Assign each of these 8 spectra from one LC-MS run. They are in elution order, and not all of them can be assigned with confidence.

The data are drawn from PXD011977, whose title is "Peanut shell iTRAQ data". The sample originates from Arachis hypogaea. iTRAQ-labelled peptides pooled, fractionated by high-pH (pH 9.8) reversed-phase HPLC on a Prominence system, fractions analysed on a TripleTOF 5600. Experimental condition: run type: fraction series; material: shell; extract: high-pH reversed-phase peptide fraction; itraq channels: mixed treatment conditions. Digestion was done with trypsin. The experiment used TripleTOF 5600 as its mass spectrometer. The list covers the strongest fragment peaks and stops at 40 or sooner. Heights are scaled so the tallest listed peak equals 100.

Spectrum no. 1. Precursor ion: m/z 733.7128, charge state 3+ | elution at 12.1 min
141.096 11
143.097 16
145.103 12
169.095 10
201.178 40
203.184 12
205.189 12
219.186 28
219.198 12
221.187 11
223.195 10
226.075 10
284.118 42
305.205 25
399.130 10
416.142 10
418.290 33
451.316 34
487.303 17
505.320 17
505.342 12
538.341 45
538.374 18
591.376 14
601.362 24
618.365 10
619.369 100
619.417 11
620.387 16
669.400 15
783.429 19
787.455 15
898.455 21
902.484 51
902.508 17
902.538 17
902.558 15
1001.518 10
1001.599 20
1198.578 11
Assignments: 169.095 int PA, 416.142 int N[Deamidated]GQD, 418.290 b1, 451.316 y1, 505.320 b2, 538.341 y2, 591.376 a3, 601.362 b3-H2O, 619.369 b3, 783.429 y4, 787.455 b5, 898.455 y5, 902.484 b6, 1198.578 y8
Peptide call: [iTRAQ8plex]-LSNPADVN[Deamidated]GQDNMSK[iTRAQ8plex], 85%
PTMs: an iTRAQ 8-plex tag on the N-terminus, deamidation on N8 and an iTRAQ 8-plex tag on K15
Precursor neutral mass: 2198.117 Da
Order not shown by the fragments: P4-A5, N8-Q10, N12-M13

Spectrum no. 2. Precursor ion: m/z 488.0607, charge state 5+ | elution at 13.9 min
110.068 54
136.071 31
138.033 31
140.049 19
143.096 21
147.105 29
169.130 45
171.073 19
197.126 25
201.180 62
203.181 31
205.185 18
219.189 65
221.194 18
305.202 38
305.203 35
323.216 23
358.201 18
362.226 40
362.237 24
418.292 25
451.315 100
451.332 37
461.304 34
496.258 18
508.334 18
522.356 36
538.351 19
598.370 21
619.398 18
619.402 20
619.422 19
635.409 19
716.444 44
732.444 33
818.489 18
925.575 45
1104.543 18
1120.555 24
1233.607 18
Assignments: 358.201 b4^2+, 362.237 b1, 451.315 y1, 461.304 b2, 496.258 b6^2+, 522.356 y2, 619.402 y3, 1120.555 b7
Peptide call: [iTRAQ8plex]-GVH[Oxidation]TFEEESTSPVPPAK[iTRAQ8plex], 60% / [iTRAQ8plex]-GVHTFEEESTSPVP[Oxidation]PAK[iTRAQ8plex], 10%
The site of the modification is ambiguous.
Precursor neutral mass: 2435.267 Da

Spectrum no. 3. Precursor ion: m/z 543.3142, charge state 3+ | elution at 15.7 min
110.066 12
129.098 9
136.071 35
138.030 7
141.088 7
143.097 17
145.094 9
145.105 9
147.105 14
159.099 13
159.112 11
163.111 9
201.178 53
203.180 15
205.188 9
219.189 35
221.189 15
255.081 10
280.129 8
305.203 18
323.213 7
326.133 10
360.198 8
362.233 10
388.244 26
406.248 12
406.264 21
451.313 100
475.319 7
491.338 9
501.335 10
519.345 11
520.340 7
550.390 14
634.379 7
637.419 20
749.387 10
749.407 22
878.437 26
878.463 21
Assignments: 406.264 b1, 451.313 y1, 501.335 b2-H2O, 519.345 b2, 550.390 y2, 634.379 b3, 637.419 y3, 749.407 b4, 878.437 b5
Peptide call: [iTRAQ8plex]-TLN[Deamidated]DELSVK[iTRAQ8plex], 99%
PTMs: an iTRAQ 8-plex tag on the N-terminus, deamidation on N3 and an iTRAQ 8-plex tag on K9
Precursor neutral mass: 1626.921 Da
Order not shown by the fragments: none

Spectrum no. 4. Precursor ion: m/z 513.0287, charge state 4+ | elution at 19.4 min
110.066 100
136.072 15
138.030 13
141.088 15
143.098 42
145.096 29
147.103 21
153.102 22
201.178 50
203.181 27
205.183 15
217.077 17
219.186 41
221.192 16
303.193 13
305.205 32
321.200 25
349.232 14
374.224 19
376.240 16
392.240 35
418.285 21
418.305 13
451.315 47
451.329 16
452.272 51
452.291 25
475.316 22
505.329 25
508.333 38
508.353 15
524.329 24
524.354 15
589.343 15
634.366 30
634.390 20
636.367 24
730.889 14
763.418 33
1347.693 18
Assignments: 392.240 b1, 451.315 y1, 505.329 b2, 636.367 b3
Peptide call: [iTRAQ8plex]-SIMLGC[Carbamidomethyl]AQATC[Carbamidomethyl]VK[iTRAQ8plex] via the M+2 peak, 15% / [iTRAQ8plex]-SIMLGC[Carbamidomethyl]AQ[Deamidated]ATC[Carbamidomethyl]VK[iTRAQ8plex] via the M+1 peak, 10%
The extra dalton could be deamidation or an isotope peak.
Precursor neutral mass: 2048.086 Da (M+2 peak)

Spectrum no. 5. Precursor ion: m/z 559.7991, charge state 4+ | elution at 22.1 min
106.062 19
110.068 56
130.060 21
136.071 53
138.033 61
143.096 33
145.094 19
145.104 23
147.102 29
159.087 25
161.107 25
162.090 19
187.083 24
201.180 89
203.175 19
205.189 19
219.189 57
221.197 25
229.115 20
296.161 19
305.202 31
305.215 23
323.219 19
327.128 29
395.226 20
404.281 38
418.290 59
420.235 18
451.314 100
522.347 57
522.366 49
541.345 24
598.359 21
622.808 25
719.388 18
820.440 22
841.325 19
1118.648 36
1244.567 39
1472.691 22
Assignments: 404.281 b1, 451.314 y1, 522.347 y2, 541.345 b2, 598.359 b3, 622.808 b8^2+, 1244.567 b8, 1472.691 b10
Peptide call: [iTRAQ8plex]-VHGWETDN[Deamidated]VEEIAK[iTRAQ8plex], 90%
PTMs: an iTRAQ 8-plex tag on the N-terminus, deamidation on N8 and an iTRAQ 8-plex tag on K14
Source protein: Adenosine kinase (Ahy_A02g005504, A0A445E7D6)
Taxon: Arachis hypogaea
Precursor neutral mass: 2235.167 Da
Order not shown by the fragments: W4-N8, V9-E10, E11-I12

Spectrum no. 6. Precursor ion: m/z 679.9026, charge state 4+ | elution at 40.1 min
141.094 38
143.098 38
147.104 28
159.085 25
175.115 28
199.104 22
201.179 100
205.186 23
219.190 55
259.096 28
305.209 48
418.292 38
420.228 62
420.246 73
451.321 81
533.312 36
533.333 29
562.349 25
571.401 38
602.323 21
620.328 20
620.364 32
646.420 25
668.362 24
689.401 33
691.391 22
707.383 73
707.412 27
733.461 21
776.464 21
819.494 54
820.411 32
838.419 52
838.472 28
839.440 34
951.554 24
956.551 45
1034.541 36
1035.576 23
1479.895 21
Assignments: 420.246 b1, 451.321 y1, 533.333 b2, 620.364 b3, 707.383 b4, 819.494 y5, 820.411 b5-H2O, 838.419 b5, 1034.541 b7-H2O, 1479.895 y8
Peptide call: [iTRAQ8plex]-DLSSMLTLAVEK[iTRAQ8plex]PEAAK[iTRAQ8plex] via the M+1 peak, 99%
PTMs: an iTRAQ 8-plex tag on the N-terminus, an iTRAQ 8-plex tag on K12 and an iTRAQ 8-plex tag on K17
Precursor neutral mass: 2715.581 Da (M+1 peak)
Order not shown by the fragments: L6-A9, V10-K12, P13-A16

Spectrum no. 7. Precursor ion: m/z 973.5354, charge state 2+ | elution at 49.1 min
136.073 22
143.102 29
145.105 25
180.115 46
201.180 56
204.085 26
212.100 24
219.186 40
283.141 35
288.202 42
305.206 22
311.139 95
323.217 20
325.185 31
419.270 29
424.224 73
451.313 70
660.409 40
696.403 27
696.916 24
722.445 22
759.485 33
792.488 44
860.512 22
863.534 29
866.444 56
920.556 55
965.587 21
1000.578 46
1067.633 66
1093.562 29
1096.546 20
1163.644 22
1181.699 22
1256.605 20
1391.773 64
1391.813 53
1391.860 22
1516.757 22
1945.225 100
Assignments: 136.073 Imm-Y, 283.141 a2, 311.139 b2, 325.185 int PNI, 424.224 b3, 451.313 y1, 696.403 y12^2+, 792.488 y6, 863.534 y7, 920.556 y8, 1067.633 y9, 1391.813 y12
Peptide call: FYIMPNIFGAAGGGVK[iTRAQ8plex], 99%
PTMs: an iTRAQ 8-plex tag on K16
Source protein: Uncharacterized protein (Ahy_A05g023774, A0A445D4G8)
Taxon: Arachis hypogaea
Precursor neutral mass: 1945.056 Da
Order not shown by the fragments: F1-Y2, P5-I7, A11-V15

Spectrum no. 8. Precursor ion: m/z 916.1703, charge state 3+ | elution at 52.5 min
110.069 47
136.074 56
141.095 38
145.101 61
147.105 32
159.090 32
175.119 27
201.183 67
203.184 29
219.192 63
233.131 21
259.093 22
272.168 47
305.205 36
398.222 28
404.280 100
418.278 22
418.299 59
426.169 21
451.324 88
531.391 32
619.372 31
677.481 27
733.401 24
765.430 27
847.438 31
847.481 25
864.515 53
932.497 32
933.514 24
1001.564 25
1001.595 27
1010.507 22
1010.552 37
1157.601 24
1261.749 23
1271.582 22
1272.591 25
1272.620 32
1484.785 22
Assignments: 110.069 Imm-H, 136.074 Imm-Y, 404.280 b1, 451.324 y1, 619.372 y3-H2O, 733.401 b4, 765.430 y5, 847.438 b5, 847.481 y6-NH3, 864.515 y6, 932.497 b13-H2O^2+, 1001.564 y7, 1010.507 b6, 1157.601 b7, 1272.591 b8, 1484.785 b10
Peptide call: [iTRAQ8plex]-VVDDNYFDLVFLHVGAGEK[iTRAQ8plex] via the M+1 peak, 99%
PTMs: an iTRAQ 8-plex tag on the N-terminus and an iTRAQ 8-plex tag on K19
Source protein: Uncharacterized protein (Ahy_B06g085832, A0A444YVR5)
Taxon: Arachis hypogaea
Precursor neutral mass: 2745.489 Da (M+1 peak)
Order not shown by the fragments: V2-D4, L9-V10, F11-L12, G15-E18